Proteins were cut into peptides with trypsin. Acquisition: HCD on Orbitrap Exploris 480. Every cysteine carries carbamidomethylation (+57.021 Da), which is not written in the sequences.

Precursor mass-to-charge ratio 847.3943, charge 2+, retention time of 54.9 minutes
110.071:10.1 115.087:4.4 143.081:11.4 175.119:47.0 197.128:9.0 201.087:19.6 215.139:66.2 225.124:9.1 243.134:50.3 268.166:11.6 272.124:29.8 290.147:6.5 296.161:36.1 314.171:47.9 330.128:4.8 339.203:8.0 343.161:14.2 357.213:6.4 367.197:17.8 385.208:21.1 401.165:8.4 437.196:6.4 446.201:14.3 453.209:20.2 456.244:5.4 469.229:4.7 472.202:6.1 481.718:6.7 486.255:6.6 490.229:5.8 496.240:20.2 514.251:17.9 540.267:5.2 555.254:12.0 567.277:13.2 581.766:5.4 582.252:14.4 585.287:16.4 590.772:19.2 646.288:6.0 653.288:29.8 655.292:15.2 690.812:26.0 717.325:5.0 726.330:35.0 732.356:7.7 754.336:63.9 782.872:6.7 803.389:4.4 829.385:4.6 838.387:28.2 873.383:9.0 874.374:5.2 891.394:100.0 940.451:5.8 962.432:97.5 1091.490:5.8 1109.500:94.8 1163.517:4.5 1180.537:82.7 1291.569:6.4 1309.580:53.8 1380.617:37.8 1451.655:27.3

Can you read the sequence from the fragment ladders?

Neutral mass 1692.774 Da (precursor m/z 847.3943, 2+).

y ladder, read from the C-terminal end, beginning with water plus a proton (19.018):
y1 175.119: +156.101 = R
y2 290.147: +115.028 = D
y3 453.209: +163.062 = Y
y4 582.252: +129.043 = E
y5 653.288: +71.036 = A
y6 754.336: +101.048 = T
y7 891.394: +137.058 = H
y8 962.432: +71.038 = A
y9 1109.500: +147.068 = F
y10 1180.537: +71.037 = A
y11 1309.580: +129.043 = E
y12 1380.617: +71.037 = A
y13 1451.655: +71.038 = A
What is left from the last y ion to MH+: 242.13 = a gap that fits E + L/I, or K + N (order open)

b ions in order from the N-terminus, measured from a proton (1.007):
b2 243.134: +242.127 = a gap that fits E + L/I, or K + N (order open)
b3 314.171: +71.037 = A
b4 385.208: +71.037 = A
b5 514.251: +129.043 = E
b6 585.287: +71.036 = A
b7 732.356: +147.069 = F
b8 803.389: +71.033 = A
b9 940.451: +137.062 = H

Putting the steps together: <242.127>AAEAFAHTAEYDR. This is not a full sequence.

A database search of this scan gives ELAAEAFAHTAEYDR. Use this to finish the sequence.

EL weighs 242.127, for the gap of 242.127.
The peptide's calculated mass is 1692.774 Da.

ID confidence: near certain, 99%
Fragment ions: 175.119: y1; 290.147: y2; 453.209: y3; 582.252: y4; 653.288: y5; 754.336: y6; 891.394: y7; 446.201: y7^2; 962.432: y8; 481.718: y8^2; 1109.500: y9; 555.254: y9^2; 1180.537: y10; 590.772: y10^2; 1309.580: y11; 655.292: y11^2; 1380.617: y12; 690.812: y12^2; 1451.655: y13; 726.330: y13^2; 782.872: y14^2; 243.134: b2; 314.171: b3; 385.208: b4; 514.251: b5; 585.287: b6; 732.356: b7; 803.389: b8; 940.451: b9; 873.383: y7-H2O; 874.374: y7-NH3; 437.196: y7-H2O^2; 1091.490: y9-H2O; 1163.517: y10-NH3; 581.766: y10-H2O^2; 1291.569: y11-H2O; 646.288: y11-H2O^2; 717.325: y13-H2O^2; 225.124: b2-H2O; 296.161: b3-H2O; 367.197: b4-H2O; 496.240: b5-H2O; 567.277: b6-H2O; 215.139: a2; 357.213: a4; 486.255: a5; 838.387: prec-H2O^2; 115.087: internal AA-CO; 143.081: internal AA; 201.087: internal AE; 272.124: internal AAE; 343.161: internal AAEA; 110.071: imm H